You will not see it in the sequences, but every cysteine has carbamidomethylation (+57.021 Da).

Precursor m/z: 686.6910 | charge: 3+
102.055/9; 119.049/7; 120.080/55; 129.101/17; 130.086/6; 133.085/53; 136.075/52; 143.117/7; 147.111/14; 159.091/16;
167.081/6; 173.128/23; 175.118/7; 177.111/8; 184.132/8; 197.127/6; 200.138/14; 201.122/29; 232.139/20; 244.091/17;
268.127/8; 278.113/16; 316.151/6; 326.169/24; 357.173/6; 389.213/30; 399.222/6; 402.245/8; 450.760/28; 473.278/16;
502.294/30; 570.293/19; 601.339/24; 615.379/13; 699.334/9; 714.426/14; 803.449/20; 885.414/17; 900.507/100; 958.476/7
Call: VTDAFSFYNLPSTIIGNAK - strong, 90%
Precursor error: +2.0 ppm
Intensity explained: 59%
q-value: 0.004
Protein match: Glycylpeptide N-tetradecanoyltransferase (nmt, Q553B6)
Organism: Dictyostelium discoideum
Neutral mass: 2057.051 Da
Explained peaks: 147.111 -> y1, 389.213 -> y4, 502.294 -> y5, 615.379 -> y6, 803.449 -> y8, 900.507 -> y9, 450.760 -> y9²⁺, 201.122 -> b2, 316.151 -> b3, 129.101 -> y1-H2O, 130.086 -> y1-NH3, 200.138 -> y2-H2O, 173.128 -> a2, 278.113 -> YN internal, 399.222 -> LPST internal, 120.080 -> immonium F, 136.075 -> immonium Y

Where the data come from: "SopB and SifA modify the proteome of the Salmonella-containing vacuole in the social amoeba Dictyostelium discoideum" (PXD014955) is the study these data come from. The study covers Dictyostelium discoideum and Salmonella enterica subsp. enterica serovar Typhimurium str. 14028S. The proteins had been digested by trypsin. Measured on Q Exactive (HCD).